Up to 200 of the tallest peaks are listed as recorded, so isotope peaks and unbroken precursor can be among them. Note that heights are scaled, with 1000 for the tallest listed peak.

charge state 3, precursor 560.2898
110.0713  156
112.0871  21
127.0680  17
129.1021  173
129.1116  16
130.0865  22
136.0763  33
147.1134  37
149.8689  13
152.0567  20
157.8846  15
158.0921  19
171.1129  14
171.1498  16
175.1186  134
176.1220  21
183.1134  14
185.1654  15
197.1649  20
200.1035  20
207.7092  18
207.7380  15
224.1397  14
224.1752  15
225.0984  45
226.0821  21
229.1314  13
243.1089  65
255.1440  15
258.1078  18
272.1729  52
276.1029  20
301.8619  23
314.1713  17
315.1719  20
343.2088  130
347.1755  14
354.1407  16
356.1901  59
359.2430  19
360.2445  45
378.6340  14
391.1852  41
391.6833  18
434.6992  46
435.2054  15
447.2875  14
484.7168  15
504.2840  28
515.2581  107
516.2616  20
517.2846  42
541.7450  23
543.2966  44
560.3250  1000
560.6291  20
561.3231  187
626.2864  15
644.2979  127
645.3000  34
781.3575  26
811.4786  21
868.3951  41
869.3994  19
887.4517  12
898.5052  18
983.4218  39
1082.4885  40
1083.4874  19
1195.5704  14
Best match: KLNQIVDSHEGDAPR, 0.99
Monoisotopic mass: 1677.8434 Da | Matched intensity: 39% | Bonds covered: 10 of 14 | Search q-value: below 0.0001 | Observed mass: 1677.848 Da
Marked peaks:
175.1186	y1
272.1729	y2
343.2088	y3
515.2581	y5
644.2979	y6
781.3575	y7
391.1852	y7++
868.3951	y8
434.6992	y8++
983.4218	y9
1082.4885	y10
541.7450	y10++
1195.5704	y11
811.4786	b7
898.5052	b8
158.0921	y1-NH3
255.1440	y2-NH3
626.2864	y6-H2O
224.1752	b2-H2O
225.0984	int(SH)
243.1089	int(NQ)
354.1407	int(SHE)
110.0713	Imm-H
112.0871	Imm-R-NH3
176.1220	y1 M+1
391.6833	y7++ M+1
516.2616	y5 M+1
645.3000	y6 M+1
869.3994	y8 M+1
1083.4874	y10 M+1

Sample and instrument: The proteins were cleaved with trypsin. Mass spectrometer: Q Exactive. Fragmentation method: HCD.